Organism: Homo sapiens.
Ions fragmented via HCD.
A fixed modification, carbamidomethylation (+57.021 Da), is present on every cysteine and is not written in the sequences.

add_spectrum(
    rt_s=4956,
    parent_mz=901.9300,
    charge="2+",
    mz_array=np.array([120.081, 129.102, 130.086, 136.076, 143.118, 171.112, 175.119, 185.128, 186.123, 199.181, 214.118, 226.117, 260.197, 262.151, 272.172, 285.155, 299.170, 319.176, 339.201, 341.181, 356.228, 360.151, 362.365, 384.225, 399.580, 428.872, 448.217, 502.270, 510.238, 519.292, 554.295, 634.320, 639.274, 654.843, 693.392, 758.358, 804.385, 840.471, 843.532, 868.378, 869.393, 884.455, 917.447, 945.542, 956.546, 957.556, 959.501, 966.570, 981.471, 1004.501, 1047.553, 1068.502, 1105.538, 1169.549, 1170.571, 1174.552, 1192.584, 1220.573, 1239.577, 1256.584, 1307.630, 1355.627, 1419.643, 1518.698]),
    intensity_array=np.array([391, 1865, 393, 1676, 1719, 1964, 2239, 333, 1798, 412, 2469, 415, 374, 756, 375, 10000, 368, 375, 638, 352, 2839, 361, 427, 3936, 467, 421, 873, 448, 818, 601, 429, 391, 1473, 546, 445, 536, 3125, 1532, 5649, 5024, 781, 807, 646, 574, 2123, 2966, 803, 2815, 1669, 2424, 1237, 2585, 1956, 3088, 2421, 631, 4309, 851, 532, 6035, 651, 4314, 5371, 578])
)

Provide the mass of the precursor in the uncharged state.
Taking the proton mass 1.00728 off the m/z and then multiplying by 2 gives 1801.845 Da.

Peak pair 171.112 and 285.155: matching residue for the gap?
The difference is 114.043, which corresponds to asparagine (N), residue mass 114.043.

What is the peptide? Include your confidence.
AVNVYSTSITQETM(+15.99)SR
Reliability: 99%
Not ruled out: none found

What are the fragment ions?
175.119 (y1); 262.151 (y2); 510.238 (y4); 639.274 (y5); 868.378 (y7); 981.471 (y8); 1068.502 (y9); 1169.549 (y10); 1256.584 (y11); 1419.643 (y12); 1518.698 (y13); 171.112 (b2); 285.155 (b3); 384.225 (b4); 634.320 (b6); 1004.501 (y9-CH4SO); 1192.584 (y11-CH4SO); 804.385 (b8-H2O); 143.118 (a2); 356.228 (a4); 186.123 (internal VN-CO); 214.118 (internal VN); 136.076 (Imm-Y)

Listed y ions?
y1, y2, y4, y5, y7, y8, y9, y10, y11, y12 and y13.